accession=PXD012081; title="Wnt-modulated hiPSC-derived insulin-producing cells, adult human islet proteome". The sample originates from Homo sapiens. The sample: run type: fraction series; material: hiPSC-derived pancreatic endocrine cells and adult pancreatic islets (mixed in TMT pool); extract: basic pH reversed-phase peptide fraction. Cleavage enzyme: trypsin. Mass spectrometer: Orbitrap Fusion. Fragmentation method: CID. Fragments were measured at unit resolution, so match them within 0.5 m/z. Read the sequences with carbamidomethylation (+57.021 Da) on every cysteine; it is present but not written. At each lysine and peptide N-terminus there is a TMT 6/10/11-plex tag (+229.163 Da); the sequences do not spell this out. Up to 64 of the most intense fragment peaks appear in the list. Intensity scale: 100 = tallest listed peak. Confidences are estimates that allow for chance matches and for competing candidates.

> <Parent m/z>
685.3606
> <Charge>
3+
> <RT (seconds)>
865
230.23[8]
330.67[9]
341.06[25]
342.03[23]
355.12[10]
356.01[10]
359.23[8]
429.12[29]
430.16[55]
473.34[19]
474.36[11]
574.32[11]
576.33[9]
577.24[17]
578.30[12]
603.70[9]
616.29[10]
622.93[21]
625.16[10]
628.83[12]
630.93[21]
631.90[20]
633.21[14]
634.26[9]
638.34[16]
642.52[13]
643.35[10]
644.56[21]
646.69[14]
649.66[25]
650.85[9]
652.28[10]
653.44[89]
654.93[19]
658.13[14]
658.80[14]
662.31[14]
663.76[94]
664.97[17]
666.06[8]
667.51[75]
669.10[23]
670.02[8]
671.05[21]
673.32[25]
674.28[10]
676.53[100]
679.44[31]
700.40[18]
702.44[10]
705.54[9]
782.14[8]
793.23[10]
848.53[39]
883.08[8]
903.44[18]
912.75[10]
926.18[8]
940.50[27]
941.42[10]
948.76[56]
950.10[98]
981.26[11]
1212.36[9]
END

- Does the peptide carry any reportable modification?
  The answer is no.

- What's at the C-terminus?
  Arginine (R).

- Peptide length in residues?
  14 residues.

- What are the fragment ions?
  330.67 = y3++ +QKR; 576.33 = y8++; 676.53 = y10++ +SN; 848.53 = y13++ +SQQ; 359.23 = b1 +E; 574.32 = b3 +SQ; 702.44 = b4 +Q; 903.44 = b6 +SN; 940.50 = b13++; 642.52 = y3-H2O; 633.21 = b10++ or y9++; 679.44 = parent-H2O+++

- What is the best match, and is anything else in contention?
  ESQQSNFGTGEQKR (prob. 99%)